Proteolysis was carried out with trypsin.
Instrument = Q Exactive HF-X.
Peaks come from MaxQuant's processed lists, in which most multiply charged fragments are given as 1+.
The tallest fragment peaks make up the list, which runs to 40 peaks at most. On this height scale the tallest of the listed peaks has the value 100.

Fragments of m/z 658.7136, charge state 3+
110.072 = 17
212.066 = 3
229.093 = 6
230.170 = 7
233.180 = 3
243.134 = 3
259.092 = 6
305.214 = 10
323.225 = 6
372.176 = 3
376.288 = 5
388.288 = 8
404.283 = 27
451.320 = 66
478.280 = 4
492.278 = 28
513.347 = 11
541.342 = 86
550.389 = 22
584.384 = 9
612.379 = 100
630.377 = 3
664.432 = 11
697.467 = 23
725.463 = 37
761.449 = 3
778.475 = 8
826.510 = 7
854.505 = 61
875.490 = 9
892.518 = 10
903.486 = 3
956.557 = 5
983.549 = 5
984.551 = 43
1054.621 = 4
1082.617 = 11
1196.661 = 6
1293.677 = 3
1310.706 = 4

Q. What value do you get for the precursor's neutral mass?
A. 1973.119 Da [(m/z − 1.00728) × 3].

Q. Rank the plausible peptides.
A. [TMTpro]-VHAIEEVNNNVK[TMTpro] (confidence 0.99)

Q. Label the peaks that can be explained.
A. 110.07 = imm(H); 229.09 = internal NN; 243.13 = internal IE; 259.09 = internal EE; 305.21 = cleaved tag; 372.18 = internal IEE; 376.29 = a1+; 404.28 = b1+; 451.32 = y1+; 492.28 = b6++; 513.35 = a2+; 541.34 = b2+; 550.39 = y2+; 584.38 = a3+; 612.38 = b3+; 664.43 = y3+; 697.47 = a4+; 725.46 = b4+; 761.45 = y4-NH3+; 778.48 = y4+; 826.51 = a5+; 854.51 = b5+; 875.49 = y5-NH3+; 892.52 = y5+; 983.55 = b6+; 1054.62 = a7+; 1082.62 = b7+; 1196.66 = b8+; 1293.68 = b9-NH3+; 1310.71 = b9+

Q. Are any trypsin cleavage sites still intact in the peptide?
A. Zero.

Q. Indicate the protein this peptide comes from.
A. ADP-ribosylation factor-binding protein GGA1 isoform X1 (GGA1, A0A9F2N358), residues 215 to 226.

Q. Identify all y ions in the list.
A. y1, y2, y3, y4 and y5.